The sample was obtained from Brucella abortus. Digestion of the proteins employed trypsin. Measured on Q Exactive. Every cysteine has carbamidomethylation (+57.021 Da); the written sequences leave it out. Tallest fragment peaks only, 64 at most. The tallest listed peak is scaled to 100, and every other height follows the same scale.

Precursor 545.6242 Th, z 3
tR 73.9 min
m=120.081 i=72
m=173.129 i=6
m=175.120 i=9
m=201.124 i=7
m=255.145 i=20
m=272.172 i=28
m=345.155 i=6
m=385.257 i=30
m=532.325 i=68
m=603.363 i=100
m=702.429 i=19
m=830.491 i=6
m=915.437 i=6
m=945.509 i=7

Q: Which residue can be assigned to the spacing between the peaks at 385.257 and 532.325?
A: Peak-to-peak difference 147.068; matches phenylalanine (F), residue mass 147.068.

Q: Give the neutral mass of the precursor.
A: First m/z − 1.00728, then × 3: 1633.851 Da.

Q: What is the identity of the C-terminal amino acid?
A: Arginine, R.

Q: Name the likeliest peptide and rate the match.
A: GGFTVDLDGAVAFLPR
Match probability: 99%

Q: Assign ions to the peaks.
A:
- 120.081: immonium F
- 173.129: internal-TV-CO
- 175.120: y1
- 201.124: internal-TV
- 255.145: y2-NH3
- 272.172: y2
- 345.155: b4-H2O
- 385.257: y3
- 532.325: y4
- 603.363: y5
- 702.429: y6
- 830.491: y8

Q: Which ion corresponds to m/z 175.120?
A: The annotation at m/z 175.120 is y1, which stands for the last residue (R), charge 1+.